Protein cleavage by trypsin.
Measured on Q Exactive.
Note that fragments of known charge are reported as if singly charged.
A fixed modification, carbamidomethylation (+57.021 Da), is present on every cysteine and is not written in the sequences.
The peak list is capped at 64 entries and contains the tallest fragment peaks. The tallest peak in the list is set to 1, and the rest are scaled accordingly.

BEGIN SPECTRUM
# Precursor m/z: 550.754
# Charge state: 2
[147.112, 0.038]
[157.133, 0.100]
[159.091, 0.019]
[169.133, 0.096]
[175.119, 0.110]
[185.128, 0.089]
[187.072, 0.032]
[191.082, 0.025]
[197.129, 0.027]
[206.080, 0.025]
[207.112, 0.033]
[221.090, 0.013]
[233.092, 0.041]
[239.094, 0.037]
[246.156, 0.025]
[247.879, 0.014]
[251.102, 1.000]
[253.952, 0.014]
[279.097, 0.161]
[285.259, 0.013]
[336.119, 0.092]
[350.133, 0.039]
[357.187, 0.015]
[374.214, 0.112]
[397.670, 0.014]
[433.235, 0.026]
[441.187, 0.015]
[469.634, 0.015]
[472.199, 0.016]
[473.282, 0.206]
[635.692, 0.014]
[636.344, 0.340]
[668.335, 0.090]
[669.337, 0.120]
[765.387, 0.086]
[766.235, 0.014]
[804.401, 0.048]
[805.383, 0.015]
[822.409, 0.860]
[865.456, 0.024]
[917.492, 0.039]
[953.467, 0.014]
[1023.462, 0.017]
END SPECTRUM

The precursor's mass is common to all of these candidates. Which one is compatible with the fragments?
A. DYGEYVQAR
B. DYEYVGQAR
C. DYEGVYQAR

A, i.e. DYGEYVQAR.

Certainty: very high
Interpreted peaks:
251.10	a2
822.41	y7
636.34	y5
473.28	y4
279.10	b2
374.21	y3
175.12	y1
336.12	b3
765.39	y6
804.40	y7-H2O
350.13	int YGE
187.07	int GE
246.16	y2
805.38	y7-NH3
357.19	y3-NH3
221.09	int YG